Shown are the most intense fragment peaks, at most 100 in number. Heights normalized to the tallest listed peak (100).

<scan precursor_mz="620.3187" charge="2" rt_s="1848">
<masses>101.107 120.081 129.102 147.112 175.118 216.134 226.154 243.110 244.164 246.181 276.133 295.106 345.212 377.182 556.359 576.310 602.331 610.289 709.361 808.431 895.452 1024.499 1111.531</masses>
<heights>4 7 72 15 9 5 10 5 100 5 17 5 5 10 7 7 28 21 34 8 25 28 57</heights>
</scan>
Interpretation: KSESVVYQGSR [99%]
Formula: C52H86N16O19
Precursor error: -2.2 ppm
Protein's organism: Saccharomyces cerevisiae
Precursor neutral mass: 1238.623 Da
Identified fragments: y1 = 175.12, y5 = 610.29, y6 = 709.36, y7 = 808.43, y8 = 895.45, y9 = 1024.50, y10 = 1111.53, b2 = 216.13, a1 = 101.11

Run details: Origin (species): Saccharomyces cerevisiae. The sample: material: whole cell lysate, affinity pulldown eluate; medium: YPD; time: mid-exponential phase. Proteins were cut into peptides with trypsin. Which instrument? Q Exactive.